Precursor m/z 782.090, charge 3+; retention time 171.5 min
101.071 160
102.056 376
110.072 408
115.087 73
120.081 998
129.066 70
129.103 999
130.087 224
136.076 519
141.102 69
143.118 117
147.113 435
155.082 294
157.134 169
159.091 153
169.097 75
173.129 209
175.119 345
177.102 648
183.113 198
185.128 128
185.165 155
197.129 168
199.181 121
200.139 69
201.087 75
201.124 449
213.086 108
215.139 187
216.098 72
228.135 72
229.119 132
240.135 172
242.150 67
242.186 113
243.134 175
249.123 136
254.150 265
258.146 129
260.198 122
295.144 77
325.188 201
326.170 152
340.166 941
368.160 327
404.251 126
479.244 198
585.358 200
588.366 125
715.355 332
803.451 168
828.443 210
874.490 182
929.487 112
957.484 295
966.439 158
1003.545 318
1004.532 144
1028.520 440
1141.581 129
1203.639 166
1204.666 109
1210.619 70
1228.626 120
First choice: MRLEGQLEALSLEASQALKEK
Posterior probability: 99%
Alternatives: none in contention
Mods: none; Bonds covered: 13 of 20; Source protein: Golgin subfamily A member 3 (GOLGA3, Q08378); Position in protein: 415-435; Order not fixed by the main ion series: M1-L3, E4-Q6, S15-Q16, A17-L18, K19-E20
Fragment annotation: 101.071 = imm Q | 102.056 = imm E | 129.103 = y1-H2O | 130.087 = y1-NH3 | 147.113 = y1 | 201.124 = b3++ | 258.146 = y2-H2O | 404.251 = y3 | 479.244 = b8++ | 588.366 = y5 | 715.355 = b6 | 803.451 = y7 | 828.443 = b7 | 874.490 = y8 | 929.487 = a8 | 957.484 = b8 | 1003.545 = y9 | 1028.520 = b9 | 1141.581 = b10 | 1203.639 = y11 | 1210.619 = b11-H2O | 1228.626 = b11

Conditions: The material is from Homo sapiens. Sample details: strain: ZR-75-1; material: cultured breast cancer cells; health: breast carcinoma cell line; method: label-free LC-MS/MS, Q Exactive. The proteins underwent trypsin digestion. Fragmentation used: HCD.